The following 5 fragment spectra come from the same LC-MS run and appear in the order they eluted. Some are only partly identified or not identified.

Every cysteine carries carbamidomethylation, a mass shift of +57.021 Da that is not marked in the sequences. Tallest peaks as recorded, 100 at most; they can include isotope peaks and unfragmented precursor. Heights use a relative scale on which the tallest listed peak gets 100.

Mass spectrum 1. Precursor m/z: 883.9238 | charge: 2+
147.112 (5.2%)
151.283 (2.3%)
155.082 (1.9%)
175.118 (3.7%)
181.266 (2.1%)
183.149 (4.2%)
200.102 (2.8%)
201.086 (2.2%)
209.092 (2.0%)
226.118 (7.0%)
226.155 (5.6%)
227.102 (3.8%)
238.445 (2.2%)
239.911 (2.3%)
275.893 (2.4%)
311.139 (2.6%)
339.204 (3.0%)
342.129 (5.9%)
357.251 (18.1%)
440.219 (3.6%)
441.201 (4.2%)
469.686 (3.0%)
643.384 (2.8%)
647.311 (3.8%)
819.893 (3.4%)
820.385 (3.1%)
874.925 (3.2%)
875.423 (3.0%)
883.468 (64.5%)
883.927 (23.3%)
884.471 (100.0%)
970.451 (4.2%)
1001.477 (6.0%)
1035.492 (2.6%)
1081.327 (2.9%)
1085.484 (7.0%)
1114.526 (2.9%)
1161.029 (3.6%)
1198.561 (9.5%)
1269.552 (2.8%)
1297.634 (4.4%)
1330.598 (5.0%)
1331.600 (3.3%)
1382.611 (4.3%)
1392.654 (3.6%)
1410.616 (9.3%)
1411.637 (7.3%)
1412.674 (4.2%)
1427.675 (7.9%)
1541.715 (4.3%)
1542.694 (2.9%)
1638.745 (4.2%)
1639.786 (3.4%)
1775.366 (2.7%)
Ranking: {"KPEDVLDD[Dehydrated]DDAGSAPLK": "speculative", "KPEDVLDDD[Dehydrated]DAGSAPLK": "speculative", "KPEDVLDDDD[Dehydrated]AGSAPLK": "speculative"}
Peak assignments, taking the likeliest candidate: 147.11 [y1] | 209.09 [internal-PE-H2O] | 226.16 [b2] | 227.10 [internal-PE] | 342.13 [internal-PED] | 357.25 [y3] | 441.20 [internal-PEDV] | 643.38 [y7] | 819.89 [y16^2] | 874.93 [precursor-H2O^2] | 875.42 [precursor-H2O^2 13C] | 883.93 [precursor^2] | 970.45 [y10] | 1085.48 [y11] | 1198.56 [y12] | 1297.63 [y13] | 1382.61 [a14] | 1410.62 [b14] | 1412.67 [y14] | 1541.72 [y15] | 1638.75 [y16]

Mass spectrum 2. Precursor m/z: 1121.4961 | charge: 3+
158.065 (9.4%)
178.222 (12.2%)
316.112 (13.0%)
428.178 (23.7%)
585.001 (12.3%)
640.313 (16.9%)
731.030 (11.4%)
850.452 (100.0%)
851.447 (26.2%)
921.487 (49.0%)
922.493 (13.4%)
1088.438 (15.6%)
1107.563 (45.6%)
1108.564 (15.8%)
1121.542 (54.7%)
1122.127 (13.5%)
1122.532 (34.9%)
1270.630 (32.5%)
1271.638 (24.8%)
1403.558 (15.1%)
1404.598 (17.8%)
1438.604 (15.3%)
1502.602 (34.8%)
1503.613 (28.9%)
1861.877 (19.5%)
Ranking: {"LRSY[Phospho]EDMIGEEVPSDQYYWAPLAQHER": "tentative", "LRS[Phospho]YEDMIGEEVPSDQYYWAPLAQHER": "tentative"}
Peak assignments, taking the likeliest candidate: 316.11 [internal-GEE] | 428.18 [internal-PSDQ] | 640.31 [y5] | 850.45 [y7] | 921.49 [y8] | 922.49 [y8 13C] | 1088.44 [b8] | 1107.56 [y9] | 1108.56 [y9 13C] | 1270.63 [y10] | 1271.64 [y10 13C] | 1403.56 [b11] | 1502.60 [b12] | 1503.61 [b12 13C]

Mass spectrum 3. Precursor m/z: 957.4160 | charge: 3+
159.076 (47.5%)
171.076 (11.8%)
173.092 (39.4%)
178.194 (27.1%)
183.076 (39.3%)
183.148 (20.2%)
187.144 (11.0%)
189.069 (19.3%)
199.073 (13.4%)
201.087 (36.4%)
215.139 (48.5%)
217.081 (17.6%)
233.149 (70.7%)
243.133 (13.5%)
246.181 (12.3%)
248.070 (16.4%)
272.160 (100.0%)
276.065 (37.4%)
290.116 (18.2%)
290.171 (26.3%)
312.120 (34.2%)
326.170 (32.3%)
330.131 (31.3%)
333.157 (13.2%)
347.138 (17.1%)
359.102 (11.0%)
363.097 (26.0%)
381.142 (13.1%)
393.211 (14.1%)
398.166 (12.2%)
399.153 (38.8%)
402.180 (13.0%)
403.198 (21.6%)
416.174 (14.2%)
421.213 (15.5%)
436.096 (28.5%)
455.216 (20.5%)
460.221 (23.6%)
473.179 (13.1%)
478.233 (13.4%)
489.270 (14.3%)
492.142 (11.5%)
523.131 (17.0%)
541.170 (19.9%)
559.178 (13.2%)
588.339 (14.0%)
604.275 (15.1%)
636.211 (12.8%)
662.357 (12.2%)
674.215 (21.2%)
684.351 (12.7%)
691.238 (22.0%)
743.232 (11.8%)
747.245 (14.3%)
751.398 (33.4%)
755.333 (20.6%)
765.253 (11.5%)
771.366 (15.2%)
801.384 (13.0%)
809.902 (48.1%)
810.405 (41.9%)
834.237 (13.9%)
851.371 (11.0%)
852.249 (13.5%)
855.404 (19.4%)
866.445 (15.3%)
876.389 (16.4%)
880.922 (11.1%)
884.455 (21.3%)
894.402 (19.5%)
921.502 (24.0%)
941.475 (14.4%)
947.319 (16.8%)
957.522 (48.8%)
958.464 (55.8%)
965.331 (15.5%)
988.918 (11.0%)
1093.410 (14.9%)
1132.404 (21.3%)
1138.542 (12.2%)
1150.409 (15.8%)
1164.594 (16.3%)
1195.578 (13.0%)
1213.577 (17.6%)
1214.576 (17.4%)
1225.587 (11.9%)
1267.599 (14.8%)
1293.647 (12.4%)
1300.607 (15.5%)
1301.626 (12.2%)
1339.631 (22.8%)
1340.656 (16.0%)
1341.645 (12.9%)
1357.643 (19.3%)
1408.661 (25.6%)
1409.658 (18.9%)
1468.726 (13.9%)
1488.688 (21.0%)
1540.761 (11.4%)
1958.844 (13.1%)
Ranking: {"EAESCDCLQGFQLTHSLGGGTGSGMGTL": "good"}
Peak assignments: 159.08 [internal-GT] | 173.09 [a2] | 183.08 [b2-H2O] | 189.07 [internal-GM] | 199.07 [internal-ES-H2O] | 201.09 [b2] | 215.14 [y2-H2O] | 217.08 [internal-ES] | 233.15 [y2] | 248.07 [internal-SC] | 272.16 [y3-H2O] | 276.07 [internal-CD] | 290.12 [internal-MGT] | 290.17 [y3] | 312.12 [b3-H2O] | 330.13 [b3] | 333.16 [internal-QGF] | 347.14 [internal-GMGT] | 363.10 [internal-SCD] | 399.15 [b4-H2O] | 402.18 [internal-CLQ] | 403.20 [y4-H2O] | 421.21 [y4] | 436.10 [internal-CDC] | 460.22 [y5-H2O] | 478.23 [y5] | 492.14 [internal-ESCD] | 523.13 [internal-SCDC] | 559.18 [b5-H2O] | 604.28 [y7-H2O] | 674.22 [b6-H2O] | 834.24 [b7-H2O] | 852.25 [b7] | 876.39 [y11-H2O] | 880.92 [y19-NH3^2] | 894.40 [y11] | 947.32 [b8-H2O] | 965.33 [b8] | 988.92 [b17^2] | 1093.41 [b9] | 1132.40 [b10-H2O] | 1138.54 [y23-H2O^2] | 1150.41 [b10] | 1213.58 [y14-H2O] | 1214.58 [y14-H2O 13C] | 1958.84 [b17-H2O]

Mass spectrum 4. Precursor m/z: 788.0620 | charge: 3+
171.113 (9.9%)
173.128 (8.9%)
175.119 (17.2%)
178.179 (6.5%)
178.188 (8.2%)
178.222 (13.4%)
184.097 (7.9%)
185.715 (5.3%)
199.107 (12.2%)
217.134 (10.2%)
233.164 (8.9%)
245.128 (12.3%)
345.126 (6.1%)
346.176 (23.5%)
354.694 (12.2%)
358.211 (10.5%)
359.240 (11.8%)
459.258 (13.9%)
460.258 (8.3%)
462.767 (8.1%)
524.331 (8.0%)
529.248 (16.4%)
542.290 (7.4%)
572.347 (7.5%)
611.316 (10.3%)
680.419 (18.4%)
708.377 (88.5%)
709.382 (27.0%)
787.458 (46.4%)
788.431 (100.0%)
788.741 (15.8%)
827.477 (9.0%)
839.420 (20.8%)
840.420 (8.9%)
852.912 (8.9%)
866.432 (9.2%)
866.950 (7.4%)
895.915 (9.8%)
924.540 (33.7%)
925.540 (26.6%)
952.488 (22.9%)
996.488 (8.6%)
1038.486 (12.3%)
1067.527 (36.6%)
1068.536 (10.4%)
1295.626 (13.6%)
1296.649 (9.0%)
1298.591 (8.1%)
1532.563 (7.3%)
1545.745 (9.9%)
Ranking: {"TPFLLSGTSYK[Succinyl]DLMPHDLAR": "good"}
Peak assignments: 171.11 [a2] | 175.12 [y1] | 199.11 [b2] | 217.13 [internal-PF-CO] | 245.13 [internal-PF] | 346.18 [b3] | 354.69 [y6^2] | 358.21 [internal-PFL] | 359.24 [y3] | 459.26 [b4] | 460.26 [b4 13C] | 572.35 [b5] | 611.32 [y5] | 708.38 [y6] | 709.38 [y6 13C] | 839.42 [y7] | 840.42 [y7 13C] | 895.92 [y15^2] | 952.49 [y8] | 1067.53 [b10] | 1068.54 [b10 13C] | 1295.63 [y10] | 1545.75 [y12]

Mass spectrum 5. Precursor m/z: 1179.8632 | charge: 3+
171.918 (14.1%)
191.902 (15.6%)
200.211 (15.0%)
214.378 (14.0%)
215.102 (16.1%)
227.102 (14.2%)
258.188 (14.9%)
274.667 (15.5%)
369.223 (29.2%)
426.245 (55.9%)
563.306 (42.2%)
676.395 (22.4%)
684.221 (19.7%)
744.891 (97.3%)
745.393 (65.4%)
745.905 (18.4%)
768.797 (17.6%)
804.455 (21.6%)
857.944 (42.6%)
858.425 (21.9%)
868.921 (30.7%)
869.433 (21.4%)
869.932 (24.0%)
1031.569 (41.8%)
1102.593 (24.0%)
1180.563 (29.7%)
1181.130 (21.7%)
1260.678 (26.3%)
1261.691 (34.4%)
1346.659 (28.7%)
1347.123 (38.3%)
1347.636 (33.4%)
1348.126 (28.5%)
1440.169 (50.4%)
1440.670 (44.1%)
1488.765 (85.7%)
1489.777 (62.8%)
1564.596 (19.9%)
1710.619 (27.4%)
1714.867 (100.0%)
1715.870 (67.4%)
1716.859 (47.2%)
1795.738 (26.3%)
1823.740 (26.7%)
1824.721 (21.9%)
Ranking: {"VDSDDQWGEYSCVFLPEPMGTANIQLHGPPR with a sodium ion in place of a proton (+21.982 Da) (unlocalised)": "tentative"}
Peak assignments: 215.10 [b2] | 227.10 [internal-PE] | 369.22 [y3] | 426.25 [y4] | 563.31 [y5] | 676.40 [y6] | 744.89 [y14^2] | 745.39 [y14^2 13C] | 804.46 [y7] | 857.94 [y16^2] | 1031.57 [y9] | 1102.59 [y10] | 1260.68 [y12] | 1261.69 [y12 13C] | 1346.66 [y24^2] | 1488.77 [y14] | 1489.78 [y14 13C] | 1710.62 [b14] | 1714.87 [y16] | 1715.87 [y16 13C] | 1716.86 [y16 13C2] | 1823.74 [b15]

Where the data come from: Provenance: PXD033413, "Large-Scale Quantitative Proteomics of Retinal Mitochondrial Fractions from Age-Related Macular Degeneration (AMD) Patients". The material is from Homo sapiens. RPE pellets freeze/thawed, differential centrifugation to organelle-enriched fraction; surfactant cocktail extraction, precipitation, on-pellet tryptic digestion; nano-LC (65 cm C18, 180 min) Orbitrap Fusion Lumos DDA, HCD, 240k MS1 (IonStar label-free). Conditions of this sample: material: retinal pigment epithelium, organelle-enriched fraction; clinical group: early AMD (Minnesota Grading System stage 2). The digestion used trypsin. Measurements were performed with Orbitrap Fusion Lumos as the instrument.